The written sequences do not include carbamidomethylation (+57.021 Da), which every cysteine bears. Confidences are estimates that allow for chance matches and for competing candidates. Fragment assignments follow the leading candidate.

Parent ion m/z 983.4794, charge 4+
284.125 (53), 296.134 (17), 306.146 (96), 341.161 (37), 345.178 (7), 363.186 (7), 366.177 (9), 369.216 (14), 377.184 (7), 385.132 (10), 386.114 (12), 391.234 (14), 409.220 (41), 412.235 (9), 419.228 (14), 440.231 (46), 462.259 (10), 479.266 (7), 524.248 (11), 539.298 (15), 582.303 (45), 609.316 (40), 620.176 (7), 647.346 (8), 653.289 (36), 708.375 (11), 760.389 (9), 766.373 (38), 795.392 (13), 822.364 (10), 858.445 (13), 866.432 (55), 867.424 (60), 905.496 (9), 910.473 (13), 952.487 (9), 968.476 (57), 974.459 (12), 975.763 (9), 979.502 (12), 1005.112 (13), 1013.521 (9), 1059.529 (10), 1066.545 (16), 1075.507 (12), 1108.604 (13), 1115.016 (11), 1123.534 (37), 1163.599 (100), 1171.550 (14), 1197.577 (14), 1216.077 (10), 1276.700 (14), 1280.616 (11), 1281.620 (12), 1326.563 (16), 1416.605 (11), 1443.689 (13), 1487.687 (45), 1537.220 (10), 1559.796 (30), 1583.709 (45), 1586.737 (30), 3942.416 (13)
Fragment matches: [(409.22, "y3 +FSR"), (524.25, "y4 +D"), (653.29, "y5 +E"), (766.37, "y6 +L"), (867.42, "y7 +T"), (968.48, "y8 +T"), (1197.58, "y10 +TQ"), (1123.53, "y19^2"), (1216.08, "y21^2 +AN"), (1487.69, "y26^2"), (1537.22, "y27^2 +V"), (1586.74, "y28^2 +V"), (1171.55, "y31^3 +PGW"), (306.15, "b3 +AAY"), (419.23, "b4 +I"), (858.45, "b8"), (1115.02, "y19-NH3^2"), (391.23, "a4"), (341.16, "internal-PGW"), (440.23, "internal-PGWV"), (539.30, "internal-PGWVV")]
Proposed sequence: AAYIPGWVVN[+0.9840]GEIEANPPRPEIDEDTQTTLEDFSR, probability 85%
Mods: deamidation on N10
Calculated monoisotopic mass: 3929.8596 Da
Precursor error: +7.4 ppm
Intensity explained: 46%
Cleavages seen: 14 of 34
Measured neutral mass: 3929.888 Da
Order not shown by the fragments: A1-Y3, P5-W7, N10-E14, A15-N16, P17-D25, T26-Q27, F33-R35

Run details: Taxon: Homo sapiens. Biopsies homogenized in sodium deoxycholate buffer, filter-aided trypsin digestion, ethyl acetate phase inversion cleanup; nanoLC on 50 cm C18 column, 225 min gradient, Q Exactive Plus positive mode DDA top12; technical triplicates. Sample details: material: colon mucosa biopsy; clinical group: rheumatoid arthritis, gastrointestinal healthy; method: label-free LC-MS/MS, Q Exactive Plus, positive DDA. Cleavage enzyme: trypsin. MS2 fragmentation method: HCD.